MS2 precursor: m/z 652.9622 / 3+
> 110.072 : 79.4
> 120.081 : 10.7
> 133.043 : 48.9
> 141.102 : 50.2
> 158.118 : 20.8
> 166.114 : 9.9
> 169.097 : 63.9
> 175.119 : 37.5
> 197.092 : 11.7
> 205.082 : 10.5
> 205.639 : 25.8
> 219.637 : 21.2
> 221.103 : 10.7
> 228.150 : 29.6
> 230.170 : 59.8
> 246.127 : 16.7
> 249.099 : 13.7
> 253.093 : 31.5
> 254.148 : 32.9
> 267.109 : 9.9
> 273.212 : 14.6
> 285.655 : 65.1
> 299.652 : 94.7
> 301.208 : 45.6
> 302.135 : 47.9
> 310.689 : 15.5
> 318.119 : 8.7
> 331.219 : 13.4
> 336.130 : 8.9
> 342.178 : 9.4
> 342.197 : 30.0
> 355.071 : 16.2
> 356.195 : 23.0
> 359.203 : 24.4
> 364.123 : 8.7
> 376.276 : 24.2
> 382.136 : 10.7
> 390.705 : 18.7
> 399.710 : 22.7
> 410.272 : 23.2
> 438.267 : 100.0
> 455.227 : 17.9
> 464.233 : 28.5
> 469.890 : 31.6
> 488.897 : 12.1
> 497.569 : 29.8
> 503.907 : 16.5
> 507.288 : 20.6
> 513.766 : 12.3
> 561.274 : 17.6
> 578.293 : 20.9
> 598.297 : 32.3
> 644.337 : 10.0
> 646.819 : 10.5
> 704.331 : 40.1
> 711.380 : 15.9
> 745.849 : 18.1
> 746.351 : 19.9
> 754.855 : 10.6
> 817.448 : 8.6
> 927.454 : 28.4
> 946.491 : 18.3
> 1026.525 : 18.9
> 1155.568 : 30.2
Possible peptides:
  [TMT6plex]-AHC[Carbamidomethyl]LSEVEHDTM[Oxidation]PAD (confidence 0.99)
Mods: a TMT 6/10/11-plex tag on the N-terminus, carbamidomethylation on C3 and oxidation on M12 | Theoretical neutral mass: 1955.8556 Da | Error: +4.7 ppm | Share of listed intensity explained: 65% | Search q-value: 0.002 | Protein match: Albumin (Alb, P07724) | Species: Mus musculus | Measured neutral mass: 1955.865 Da | Residues the ladder does not order: A14-D15
Marked peaks:
205.082 y2
302.135 y3
301.208 b1
438.267 b2
219.637 b2²⁺
598.297 b3
299.652 b3²⁺
711.380 b4
356.195 b4²⁺
399.710 b5²⁺
927.454 b6
464.233 b6²⁺
1026.525 b7
513.766 b7²⁺
1155.568 b8
578.293 b8²⁺
646.819 b9²⁺
704.331 b10²⁺
754.855 b11²⁺
390.705 b5-H2O²⁺
455.227 b6-H2O²⁺
745.849 b11-H2O²⁺
273.212 a1
410.272 a2
141.102 PA-CO internal
169.097 PA internal
249.099 EH-H2O internal
253.093 HD internal
267.109 EH internal
364.123 EHD-H2O internal
382.136 EHD internal
110.072 imm(H)
133.043 imm(C(cam))
230.170 tag ion
746.351 b11-H2O²⁺ iso1

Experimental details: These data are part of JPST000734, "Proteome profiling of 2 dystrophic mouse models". This sample is of Mus musculus origin. Sample details: strain: C57BL/6 background; material: tibialis anterior muscle; health: mixed: healthy and Duchenne muscular dystrophy models; time: 80 weeks of age; multiplexed genotypes: wild type, mdx, mdx52 (3 mice each); fraction: IEF fraction 44. The peptides result from digestion with trypsin. Acquisition: HCD on Q Exactive.